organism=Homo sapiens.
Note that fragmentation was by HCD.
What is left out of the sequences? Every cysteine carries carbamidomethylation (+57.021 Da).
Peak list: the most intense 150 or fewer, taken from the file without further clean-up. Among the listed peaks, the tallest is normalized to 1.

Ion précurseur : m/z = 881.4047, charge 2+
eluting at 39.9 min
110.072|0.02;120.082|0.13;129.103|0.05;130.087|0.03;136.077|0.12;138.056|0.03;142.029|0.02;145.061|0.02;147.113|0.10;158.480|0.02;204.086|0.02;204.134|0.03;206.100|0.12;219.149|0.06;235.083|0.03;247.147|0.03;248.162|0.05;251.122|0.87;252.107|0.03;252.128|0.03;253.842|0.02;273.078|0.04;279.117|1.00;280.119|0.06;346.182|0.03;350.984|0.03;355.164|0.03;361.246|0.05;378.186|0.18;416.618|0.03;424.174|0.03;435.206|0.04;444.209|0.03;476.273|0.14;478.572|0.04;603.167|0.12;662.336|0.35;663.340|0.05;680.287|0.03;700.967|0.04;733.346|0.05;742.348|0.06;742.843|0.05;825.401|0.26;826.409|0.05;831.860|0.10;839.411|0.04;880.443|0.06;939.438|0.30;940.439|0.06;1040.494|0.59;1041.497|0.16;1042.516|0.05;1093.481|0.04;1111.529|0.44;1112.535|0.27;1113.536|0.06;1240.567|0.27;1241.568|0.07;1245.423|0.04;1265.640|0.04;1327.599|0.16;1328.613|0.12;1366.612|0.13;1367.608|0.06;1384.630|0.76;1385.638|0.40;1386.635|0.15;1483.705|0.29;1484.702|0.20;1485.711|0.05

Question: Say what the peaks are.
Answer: 147.113 (y1 +K), 248.162 (y2 +T), 361.246 (y3 +L), 476.273 (y4 +D), 662.336 (y6 +GE), 825.401 (y7 +Y), 939.438 (y8 +N), 1040.494 (y9 +T), 1111.529 (y10 +A), 1240.567 (y11 +Q(+0.98)), 1327.599 (y12 +S), 1384.630 (y13 +G), 1483.705 (y14 +V), 742.348 (y14^2), 279.117 (b2 +MF), 378.186 (b3 +V), 435.206 (b4 +G), 129.103 (y1-18), 130.087 (y1-17), 1366.612 (y13-18), 733.346 (y14-18^2), 251.122 (a2), 145.061 (internal GS), 219.149 (internal FV-28), 247.147 (internal FV), 120.082 (immonium F), 136.077 (immonium Y), 252.128 (a2 M+1), 280.119 (b2 M+1), 663.340 (y6 M+1), 826.409 (y7 M+1), 940.439 (y8 M+1), 1041.497 (y9 M+1), 1112.535 (y10 M+1), 1113.536 (y10 M+2), 1241.568 (y11 M+1), 1328.613 (y12 M+1), 1367.608 (y13-18 M+1), 1385.638 (y13 M+1), 1386.635 (y13 M+2), 1484.702 (y14 M+1), 1485.711 (y14 M+2)

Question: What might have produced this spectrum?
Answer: MFVGSQ(+0.98)ATNYGEDLTK - almost certain, 99%

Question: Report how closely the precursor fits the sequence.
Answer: Calc. m/z 881.4036, error +1.2 ppm.